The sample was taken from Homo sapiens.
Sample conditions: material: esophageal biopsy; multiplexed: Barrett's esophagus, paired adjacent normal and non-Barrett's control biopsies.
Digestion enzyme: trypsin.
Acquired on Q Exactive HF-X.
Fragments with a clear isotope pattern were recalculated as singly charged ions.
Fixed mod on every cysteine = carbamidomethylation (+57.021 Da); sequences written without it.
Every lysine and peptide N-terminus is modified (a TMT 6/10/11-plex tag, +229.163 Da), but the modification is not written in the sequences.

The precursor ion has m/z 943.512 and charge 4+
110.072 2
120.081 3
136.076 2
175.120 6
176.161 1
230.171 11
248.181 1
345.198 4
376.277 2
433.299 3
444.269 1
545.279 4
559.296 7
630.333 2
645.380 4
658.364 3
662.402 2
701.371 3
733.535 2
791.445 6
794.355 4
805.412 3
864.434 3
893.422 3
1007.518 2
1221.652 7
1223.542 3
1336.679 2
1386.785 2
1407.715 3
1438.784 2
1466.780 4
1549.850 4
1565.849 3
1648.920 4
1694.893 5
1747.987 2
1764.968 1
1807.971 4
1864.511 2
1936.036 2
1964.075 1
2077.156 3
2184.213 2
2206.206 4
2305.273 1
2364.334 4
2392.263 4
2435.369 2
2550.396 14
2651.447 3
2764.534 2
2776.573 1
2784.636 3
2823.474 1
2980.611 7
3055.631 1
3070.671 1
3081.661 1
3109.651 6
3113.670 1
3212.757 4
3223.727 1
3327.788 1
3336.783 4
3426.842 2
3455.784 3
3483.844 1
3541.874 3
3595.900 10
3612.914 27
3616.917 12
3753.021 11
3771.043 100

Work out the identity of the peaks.
  175.120 y1+
  662.402 y5+
  791.445 y6+
  1007.518 y8+
  1221.652 y10+
  1336.679 y11+
  1407.715 y12+
  1764.968 y13+
  1964.075 y15+
  2077.156 y16+
  2206.206 y17+
  2305.273 y18+
  2776.573 y20+
  3070.671 y22+
  3212.757 y24+
  3327.788 y25+
  3426.842 y26+
  345.198 b1+
  444.269 b2+
  559.296 b3+
  630.333 b4+
  701.371 b5+
  864.434 b6+
  1466.780 b9+
  1565.849 b10+
  1694.893 b11+
  1807.971 b12+
  1936.036 b13+
  2364.334 b15+
  2435.369 b16+
  2550.396 b17+
  2651.447 b18+
  2764.534 b19+
  2980.611 b21+
  3109.651 b22+
  3336.783 b24+
  3483.844 b25+
  645.380 y5-NH3+
  1438.784 a9+
  3081.661 a22+
  3771.043 p+
  120.081 imm. F
  136.076 imm. Y
  230.171 whole tag

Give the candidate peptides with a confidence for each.
DVDAAYMNKVELQAKADTLTDEINFLR, probability 99%

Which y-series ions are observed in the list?
y1, y5, y6, y8, y10, y11, y12, y13, y15, y16, y17, y18, y20, y22, y24, y25 and y26.